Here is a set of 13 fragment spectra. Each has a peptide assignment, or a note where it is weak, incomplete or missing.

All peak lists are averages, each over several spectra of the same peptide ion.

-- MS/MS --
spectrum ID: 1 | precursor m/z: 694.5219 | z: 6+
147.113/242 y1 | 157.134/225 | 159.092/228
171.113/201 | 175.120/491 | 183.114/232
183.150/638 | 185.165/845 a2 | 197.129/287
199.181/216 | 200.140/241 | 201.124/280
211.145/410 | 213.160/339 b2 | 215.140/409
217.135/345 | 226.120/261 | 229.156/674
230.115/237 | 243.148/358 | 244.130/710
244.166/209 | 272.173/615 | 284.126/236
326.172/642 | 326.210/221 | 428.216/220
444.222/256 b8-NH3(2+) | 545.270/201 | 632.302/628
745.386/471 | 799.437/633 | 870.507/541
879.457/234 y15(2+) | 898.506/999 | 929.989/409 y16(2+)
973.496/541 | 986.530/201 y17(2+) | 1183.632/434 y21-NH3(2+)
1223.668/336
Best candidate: IVSEFGRDAN[Deamidated]DTGSTEVQVALLTAQINHLQGHFAEHKK
Probability correct: 60%
Next best: none

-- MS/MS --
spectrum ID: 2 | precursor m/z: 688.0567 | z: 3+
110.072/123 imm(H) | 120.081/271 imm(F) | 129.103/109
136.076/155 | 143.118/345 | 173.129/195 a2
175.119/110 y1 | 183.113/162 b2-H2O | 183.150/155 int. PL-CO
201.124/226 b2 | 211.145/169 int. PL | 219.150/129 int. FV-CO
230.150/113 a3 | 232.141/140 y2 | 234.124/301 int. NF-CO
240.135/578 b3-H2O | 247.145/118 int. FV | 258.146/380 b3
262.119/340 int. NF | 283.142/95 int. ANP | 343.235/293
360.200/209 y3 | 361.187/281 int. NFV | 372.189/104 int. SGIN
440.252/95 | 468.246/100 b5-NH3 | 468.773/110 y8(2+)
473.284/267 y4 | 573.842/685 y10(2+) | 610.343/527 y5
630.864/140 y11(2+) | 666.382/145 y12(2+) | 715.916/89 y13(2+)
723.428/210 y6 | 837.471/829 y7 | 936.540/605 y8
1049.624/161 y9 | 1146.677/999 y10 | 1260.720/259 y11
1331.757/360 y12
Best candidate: ISGINFVANPLVNIHLQGR
Probability correct: 99%
Next best: none
Monoisotopic mass: 2061.1483 Da; Residues the ladder does not order: I1-S2, I4-F6

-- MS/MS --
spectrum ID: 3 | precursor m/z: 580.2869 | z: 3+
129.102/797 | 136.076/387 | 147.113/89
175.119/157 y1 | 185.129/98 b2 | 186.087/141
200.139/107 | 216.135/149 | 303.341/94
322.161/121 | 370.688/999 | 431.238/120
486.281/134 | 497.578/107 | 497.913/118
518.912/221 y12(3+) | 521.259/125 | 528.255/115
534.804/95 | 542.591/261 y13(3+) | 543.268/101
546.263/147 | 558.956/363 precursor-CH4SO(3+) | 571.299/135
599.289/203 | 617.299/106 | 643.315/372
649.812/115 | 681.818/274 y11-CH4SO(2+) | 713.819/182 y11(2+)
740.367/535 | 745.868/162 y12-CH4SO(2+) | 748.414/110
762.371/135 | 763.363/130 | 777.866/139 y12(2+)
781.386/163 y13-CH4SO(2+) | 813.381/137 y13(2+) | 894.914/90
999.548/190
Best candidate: IAKEEM[Oxidation]ATEM[Oxidation]ERLR
Probability correct: 90%
Next best: none
Monoisotopic mass: 1737.8390 Da; Residues the ladder does not order: E4-L13

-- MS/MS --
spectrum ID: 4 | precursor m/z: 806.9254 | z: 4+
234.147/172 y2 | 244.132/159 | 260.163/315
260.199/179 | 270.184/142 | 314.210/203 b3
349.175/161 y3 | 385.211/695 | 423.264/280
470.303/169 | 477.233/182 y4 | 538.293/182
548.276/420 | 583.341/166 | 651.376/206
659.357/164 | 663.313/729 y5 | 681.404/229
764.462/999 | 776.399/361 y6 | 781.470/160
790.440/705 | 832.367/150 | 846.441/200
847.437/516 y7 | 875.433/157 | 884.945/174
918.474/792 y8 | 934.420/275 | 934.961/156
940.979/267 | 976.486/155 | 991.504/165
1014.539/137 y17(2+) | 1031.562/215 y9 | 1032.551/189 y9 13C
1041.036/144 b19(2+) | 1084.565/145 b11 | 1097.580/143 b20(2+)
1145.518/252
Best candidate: IVTPGTISDEALLQERQDNLLAAIWQDSK
Probability correct: 90%
Next best: none
Monoisotopic mass: 3223.6725 Da; Residues the ladder does not order: I1-T3, P4-A11, L13-N19, S28-K29

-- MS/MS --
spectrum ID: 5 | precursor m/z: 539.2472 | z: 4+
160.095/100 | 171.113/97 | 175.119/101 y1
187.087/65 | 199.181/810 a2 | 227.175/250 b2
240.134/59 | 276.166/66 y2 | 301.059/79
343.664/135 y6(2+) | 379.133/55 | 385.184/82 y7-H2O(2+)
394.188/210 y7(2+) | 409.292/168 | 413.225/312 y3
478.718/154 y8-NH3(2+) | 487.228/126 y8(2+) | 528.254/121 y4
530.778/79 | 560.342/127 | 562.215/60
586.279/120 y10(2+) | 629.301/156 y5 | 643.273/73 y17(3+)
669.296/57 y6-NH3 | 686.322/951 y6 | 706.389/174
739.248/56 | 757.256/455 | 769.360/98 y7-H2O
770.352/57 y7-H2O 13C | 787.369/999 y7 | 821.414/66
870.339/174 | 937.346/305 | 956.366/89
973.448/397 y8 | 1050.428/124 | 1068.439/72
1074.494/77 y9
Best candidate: ILTADHGC[Carbamidomethyl]DPTWTGTDHTR
Probability correct: 99%
Next best: none
Monoisotopic mass: 2152.9596 Da; Residues the ladder does not order: T3-D9

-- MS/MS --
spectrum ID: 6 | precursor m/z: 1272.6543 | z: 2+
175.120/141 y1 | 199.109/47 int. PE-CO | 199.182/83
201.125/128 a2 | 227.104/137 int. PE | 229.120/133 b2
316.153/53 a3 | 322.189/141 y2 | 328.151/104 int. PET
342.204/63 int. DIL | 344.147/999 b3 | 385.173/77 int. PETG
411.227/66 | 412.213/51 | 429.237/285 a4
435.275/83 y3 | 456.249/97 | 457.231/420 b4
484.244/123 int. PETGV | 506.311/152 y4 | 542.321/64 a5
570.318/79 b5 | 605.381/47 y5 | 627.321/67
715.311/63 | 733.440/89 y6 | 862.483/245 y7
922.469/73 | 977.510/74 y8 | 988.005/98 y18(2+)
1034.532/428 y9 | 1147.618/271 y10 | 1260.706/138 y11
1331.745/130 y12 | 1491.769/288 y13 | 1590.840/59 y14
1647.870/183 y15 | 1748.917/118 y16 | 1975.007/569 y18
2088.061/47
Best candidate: IDDILPETGVC[Carbamidomethyl]ALLGDEQVAIFR
Probability correct: 99%
Next best: none
Monoisotopic mass: 2543.2941 Da; Residues the ladder does not order: I1-D2, P6-E7

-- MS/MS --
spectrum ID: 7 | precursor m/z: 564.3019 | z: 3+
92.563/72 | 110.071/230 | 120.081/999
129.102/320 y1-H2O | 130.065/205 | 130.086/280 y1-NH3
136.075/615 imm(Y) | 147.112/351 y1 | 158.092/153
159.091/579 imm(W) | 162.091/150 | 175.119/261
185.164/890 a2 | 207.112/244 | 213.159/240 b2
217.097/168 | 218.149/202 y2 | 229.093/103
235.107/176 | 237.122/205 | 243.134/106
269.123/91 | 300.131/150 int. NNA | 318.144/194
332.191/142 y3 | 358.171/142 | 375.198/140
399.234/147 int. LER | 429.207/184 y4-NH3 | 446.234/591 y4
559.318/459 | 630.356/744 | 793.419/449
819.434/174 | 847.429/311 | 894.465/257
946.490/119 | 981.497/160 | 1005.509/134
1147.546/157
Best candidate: IVLERSPTYWNNAK
Probability correct: 90%
Next best: none
Monoisotopic mass: 1689.8839 Da; Residues the ladder does not order: I1-V2, L3-W10

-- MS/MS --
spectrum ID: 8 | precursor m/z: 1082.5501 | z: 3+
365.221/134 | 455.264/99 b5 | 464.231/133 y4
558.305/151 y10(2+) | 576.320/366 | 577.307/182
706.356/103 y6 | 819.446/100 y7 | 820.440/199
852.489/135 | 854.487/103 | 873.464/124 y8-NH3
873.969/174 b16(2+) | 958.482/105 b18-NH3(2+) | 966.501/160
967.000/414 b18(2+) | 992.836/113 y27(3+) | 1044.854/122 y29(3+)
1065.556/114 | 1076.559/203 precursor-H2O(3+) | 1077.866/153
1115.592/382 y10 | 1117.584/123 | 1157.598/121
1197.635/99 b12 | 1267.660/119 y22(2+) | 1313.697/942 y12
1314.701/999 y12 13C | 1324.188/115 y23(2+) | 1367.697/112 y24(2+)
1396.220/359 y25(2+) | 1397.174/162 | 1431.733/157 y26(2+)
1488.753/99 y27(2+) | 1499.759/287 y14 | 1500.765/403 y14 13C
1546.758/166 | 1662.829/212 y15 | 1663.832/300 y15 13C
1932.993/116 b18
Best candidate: IGVNAGSLEKDLQ[Deamidated]EKYGEPTPQALLESAMR
Probability correct: 90%
Next best: none
Monoisotopic mass: 3244.6286 Da; Residues the ladder does not order: G2-V3, E9-L12, Q13-K15, G17-E18, P19-T20, P21-A23, L25-E26, S27-R30

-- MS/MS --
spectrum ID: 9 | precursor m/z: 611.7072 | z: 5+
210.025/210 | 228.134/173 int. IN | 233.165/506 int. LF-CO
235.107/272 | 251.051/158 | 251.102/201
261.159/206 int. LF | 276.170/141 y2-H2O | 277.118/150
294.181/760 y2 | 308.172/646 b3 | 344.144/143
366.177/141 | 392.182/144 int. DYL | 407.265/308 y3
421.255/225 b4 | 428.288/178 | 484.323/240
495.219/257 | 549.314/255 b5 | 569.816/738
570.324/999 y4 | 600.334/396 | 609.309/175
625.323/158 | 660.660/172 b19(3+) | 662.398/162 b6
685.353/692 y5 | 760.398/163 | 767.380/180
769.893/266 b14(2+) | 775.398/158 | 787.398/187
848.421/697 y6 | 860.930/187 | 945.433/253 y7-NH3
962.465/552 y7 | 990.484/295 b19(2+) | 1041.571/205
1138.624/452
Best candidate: IGHLQIADNPHRGEPGTGEINYDYLFK
Probability correct: 90%
Next best: none
Monoisotopic mass: 3053.4995 Da; Residues the ladder does not order: I1-H3, A7-E14, P15-E19, F26-K27

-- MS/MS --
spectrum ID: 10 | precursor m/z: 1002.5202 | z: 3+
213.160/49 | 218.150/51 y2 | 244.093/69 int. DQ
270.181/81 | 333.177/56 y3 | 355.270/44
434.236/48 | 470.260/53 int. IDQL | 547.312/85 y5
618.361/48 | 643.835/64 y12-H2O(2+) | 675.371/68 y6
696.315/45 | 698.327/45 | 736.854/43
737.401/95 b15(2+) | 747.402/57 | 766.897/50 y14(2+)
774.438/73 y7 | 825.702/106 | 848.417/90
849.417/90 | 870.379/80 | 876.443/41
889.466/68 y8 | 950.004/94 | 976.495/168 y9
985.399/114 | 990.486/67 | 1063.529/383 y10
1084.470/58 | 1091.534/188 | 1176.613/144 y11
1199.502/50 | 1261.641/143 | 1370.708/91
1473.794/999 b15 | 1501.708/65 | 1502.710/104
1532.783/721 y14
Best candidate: ILGSTLLAGC[Carbamidomethyl]SSNAKIDQLSSDVQTLN[Deamidated]AK
Probability correct: 90%
Next best: none
Monoisotopic mass: 3004.5387 Da; Residues the ladder does not order: I1-K15, I16-Q18, T25-L26, A28-K29

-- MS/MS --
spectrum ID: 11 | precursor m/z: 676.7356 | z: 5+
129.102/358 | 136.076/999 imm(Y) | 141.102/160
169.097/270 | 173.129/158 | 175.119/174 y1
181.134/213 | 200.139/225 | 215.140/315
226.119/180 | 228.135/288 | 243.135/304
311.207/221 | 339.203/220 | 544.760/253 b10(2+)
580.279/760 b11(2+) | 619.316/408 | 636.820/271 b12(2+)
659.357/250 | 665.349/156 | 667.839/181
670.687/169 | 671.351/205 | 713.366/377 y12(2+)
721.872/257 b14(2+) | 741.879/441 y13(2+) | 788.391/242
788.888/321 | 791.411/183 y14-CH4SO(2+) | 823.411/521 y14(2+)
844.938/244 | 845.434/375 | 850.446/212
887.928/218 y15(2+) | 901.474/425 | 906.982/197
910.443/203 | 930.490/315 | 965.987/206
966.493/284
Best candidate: IAGHHSQEIDAILGYEYGPVAVHRDDM[Oxidation]ITR
Probability correct: 90%
Next best: none
Monoisotopic mass: 3378.6415 Da; Residues the ladder does not order: I1-D10, L13-G14, P19-T29

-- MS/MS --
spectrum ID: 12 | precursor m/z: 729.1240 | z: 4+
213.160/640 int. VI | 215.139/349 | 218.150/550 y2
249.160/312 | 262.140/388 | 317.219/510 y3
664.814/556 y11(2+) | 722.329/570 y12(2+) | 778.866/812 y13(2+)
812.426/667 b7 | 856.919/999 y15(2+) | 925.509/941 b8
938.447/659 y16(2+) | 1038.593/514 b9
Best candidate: INQQKAELLYGVIDNSDFYRNDVAK
Probability correct: 90%
Next best: none
Monoisotopic mass: 2912.4668 Da; Residues the ladder does not order: I1-E7, G11-V12, N15-D22, A24-K25

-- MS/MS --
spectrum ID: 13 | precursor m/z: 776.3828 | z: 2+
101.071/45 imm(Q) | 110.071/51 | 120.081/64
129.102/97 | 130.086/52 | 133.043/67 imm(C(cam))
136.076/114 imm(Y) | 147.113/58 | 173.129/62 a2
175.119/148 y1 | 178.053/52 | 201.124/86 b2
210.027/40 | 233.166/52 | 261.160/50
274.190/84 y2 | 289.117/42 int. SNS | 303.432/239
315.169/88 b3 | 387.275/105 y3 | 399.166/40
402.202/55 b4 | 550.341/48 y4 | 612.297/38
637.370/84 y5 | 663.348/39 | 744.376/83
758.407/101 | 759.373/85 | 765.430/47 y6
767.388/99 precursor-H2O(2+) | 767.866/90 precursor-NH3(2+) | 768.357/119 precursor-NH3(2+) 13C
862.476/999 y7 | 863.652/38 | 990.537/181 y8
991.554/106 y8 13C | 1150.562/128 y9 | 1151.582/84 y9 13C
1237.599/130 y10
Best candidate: ISNSC[Carbamidomethyl]QPQSYLVR
Probability correct: 99%
Next best: none
Monoisotopic mass: 1550.7511 Da; Residues the ladder does not order: I1-S2

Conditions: Sample organism: Escherichia coli. Fragmented using HCD.